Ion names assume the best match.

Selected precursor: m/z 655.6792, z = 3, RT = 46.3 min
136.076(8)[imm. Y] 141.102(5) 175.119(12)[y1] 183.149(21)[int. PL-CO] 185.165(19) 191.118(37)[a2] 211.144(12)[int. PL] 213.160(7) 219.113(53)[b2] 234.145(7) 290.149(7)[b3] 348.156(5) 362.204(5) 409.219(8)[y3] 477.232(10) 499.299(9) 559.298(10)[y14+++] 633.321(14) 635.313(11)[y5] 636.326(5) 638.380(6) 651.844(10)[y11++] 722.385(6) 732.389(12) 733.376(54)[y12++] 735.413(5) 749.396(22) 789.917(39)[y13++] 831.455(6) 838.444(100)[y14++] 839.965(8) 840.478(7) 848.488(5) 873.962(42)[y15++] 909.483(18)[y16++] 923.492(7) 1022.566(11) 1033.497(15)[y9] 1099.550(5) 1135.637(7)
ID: FAAPLYLRPEATPEYAR (99%)
PTMs: none; Molecular formula: C92H137N23O25; Error: +0.1 ppm; Intensity explained: 71%; Bonds covered: 10 of 16; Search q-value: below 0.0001; Measured neutral mass: 1964.016 Da; Residues whose order the peaks leave open: L7-R8, P9-T12, P13-E14, Y15-A16

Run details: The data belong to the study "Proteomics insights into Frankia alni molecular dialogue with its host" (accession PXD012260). The sample was prepared from Frankia alni ACN14a. Proteins were proteolysed with trypsin. Measurements were performed with Q Exactive as the instrument.